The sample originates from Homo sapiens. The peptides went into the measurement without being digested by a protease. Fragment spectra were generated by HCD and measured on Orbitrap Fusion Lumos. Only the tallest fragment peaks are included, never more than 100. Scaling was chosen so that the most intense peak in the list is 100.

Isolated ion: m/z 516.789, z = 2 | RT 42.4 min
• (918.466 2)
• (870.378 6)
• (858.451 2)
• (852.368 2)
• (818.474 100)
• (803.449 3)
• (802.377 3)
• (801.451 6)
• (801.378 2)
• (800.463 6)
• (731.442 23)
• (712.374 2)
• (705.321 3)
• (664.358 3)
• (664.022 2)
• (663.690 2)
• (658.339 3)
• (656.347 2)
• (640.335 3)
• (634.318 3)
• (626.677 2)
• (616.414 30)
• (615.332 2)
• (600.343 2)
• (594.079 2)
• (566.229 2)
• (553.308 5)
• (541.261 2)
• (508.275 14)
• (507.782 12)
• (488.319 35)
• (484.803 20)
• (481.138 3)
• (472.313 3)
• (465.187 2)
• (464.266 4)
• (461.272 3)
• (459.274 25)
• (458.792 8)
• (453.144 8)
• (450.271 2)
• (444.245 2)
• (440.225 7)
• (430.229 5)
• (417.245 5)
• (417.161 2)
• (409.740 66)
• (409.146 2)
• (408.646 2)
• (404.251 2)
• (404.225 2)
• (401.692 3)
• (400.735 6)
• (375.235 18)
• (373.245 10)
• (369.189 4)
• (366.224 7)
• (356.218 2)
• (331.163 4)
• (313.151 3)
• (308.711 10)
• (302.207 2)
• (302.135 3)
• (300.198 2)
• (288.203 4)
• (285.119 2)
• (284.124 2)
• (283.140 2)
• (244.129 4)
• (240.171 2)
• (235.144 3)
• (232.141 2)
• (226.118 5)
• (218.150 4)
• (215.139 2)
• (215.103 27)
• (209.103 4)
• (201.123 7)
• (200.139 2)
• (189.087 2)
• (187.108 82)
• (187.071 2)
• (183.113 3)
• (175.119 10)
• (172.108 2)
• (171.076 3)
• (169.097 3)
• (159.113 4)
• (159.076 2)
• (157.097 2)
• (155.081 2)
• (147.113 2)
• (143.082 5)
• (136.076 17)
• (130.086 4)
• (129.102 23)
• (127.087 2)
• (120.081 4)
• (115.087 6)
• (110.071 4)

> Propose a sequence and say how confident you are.
DVSDKLSLR - almost certain, 99%

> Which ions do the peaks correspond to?
175.119 [y_1]; 288.203 [y_2]; 375.235 [y_3]; 488.319 [y_4]; 616.414 [y_5]; 308.711 [y_5++]; 731.442 [y_6]; 366.224 [y_6++]; 818.474 [y_7]; 409.740 [y_7++]; 459.274 [y_8++]; 215.103 [b_2]; 302.135 [b_3]; 417.161 [b_4]; 658.339 [b_6]; 858.451 [b_8]; 300.198 [y_5-NH3++]; 800.463 [y_7-H2O]; 801.451 [y_7-NH3]; 400.735 [y_7-H2O++]; 450.271 [y_8-H2O++]; 284.124 [b_3-H2O]; 640.335 [b_6-H2O]; 187.108 [a_2]; 507.782 [p-H2O++]; 508.275 [p-NH3++]; 183.113 [internal-LS-H2O]; 201.123 [internal-LS]; 244.129 [internal-DK]; 313.151 [internal-SDK-H2O]; 331.163 [internal-SDK]; 430.229 [internal-VSDK]; 444.245 [internal-SDKL]

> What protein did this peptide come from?
Phospholipid-transporting ATPase IC (ATP8B1, O43520), residues 1006 to 1014.

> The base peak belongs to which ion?
At m/z 818.474: y_7, corresponding to the last 7 residues (SDKLSLR), charge 1+.

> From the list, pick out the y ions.
y1, y2, y3, y4, y5, y6, y7 and y8.

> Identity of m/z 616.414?
The m/z 616.414 peak is y_5, meaning the last 5 residues (KLSLR), charge 1+.